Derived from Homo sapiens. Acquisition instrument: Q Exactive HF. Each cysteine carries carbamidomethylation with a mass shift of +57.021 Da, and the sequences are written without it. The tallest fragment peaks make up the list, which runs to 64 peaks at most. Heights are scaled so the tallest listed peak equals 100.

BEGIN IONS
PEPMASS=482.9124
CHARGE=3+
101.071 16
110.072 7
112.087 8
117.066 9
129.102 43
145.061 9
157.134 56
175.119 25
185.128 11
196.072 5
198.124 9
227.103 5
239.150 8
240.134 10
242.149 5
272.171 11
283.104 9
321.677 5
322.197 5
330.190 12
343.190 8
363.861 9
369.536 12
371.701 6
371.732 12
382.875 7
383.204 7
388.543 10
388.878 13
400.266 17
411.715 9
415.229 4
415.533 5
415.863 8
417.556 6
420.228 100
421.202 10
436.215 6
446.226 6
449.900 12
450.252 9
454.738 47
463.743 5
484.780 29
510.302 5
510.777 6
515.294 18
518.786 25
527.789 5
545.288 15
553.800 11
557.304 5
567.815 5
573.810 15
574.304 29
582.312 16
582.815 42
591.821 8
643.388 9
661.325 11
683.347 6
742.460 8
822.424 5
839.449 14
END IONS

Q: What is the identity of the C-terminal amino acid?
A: Arginine (R).

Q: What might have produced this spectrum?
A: ALQKS(+79.97)PGPQRER
Estimated confidence: confident
Runners-up: nothing close

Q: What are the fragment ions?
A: {"175.119": "y_1", "343.190": "y_5++", "371.701": "y_6++", "839.449": "y_7", "420.228": "y_7++", "185.128": "b_2", "822.424": "y_7-NH3", "411.715": "y_7-NH3++", "454.738": "y_8-H3PO4++", "518.786": "y_9-H3PO4++", "582.815": "y_10-H3PO4++", "510.302": "b_5-H3PO4", "421.202": "b_8-H2O++", "157.134": "a_2", "450.252": "prec-H3PO4+++", "242.149": "int LQ", "101.071": "imm Q", "112.087": "imm R-NH3"}

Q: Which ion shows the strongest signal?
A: The annotation at m/z 420.228 is y_7++, which stands for the last 7 residues (PGPQRER), charge 2+.

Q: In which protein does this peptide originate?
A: Serine/threonine-protein kinase B-raf (BRAF, P15056), residues 415 to 426.

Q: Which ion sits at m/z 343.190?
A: It is y_5++ at m/z 343.190: the last 5 residues (PQRER), charge 2+.

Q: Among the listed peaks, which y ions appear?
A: y1, y5, y6 and y7.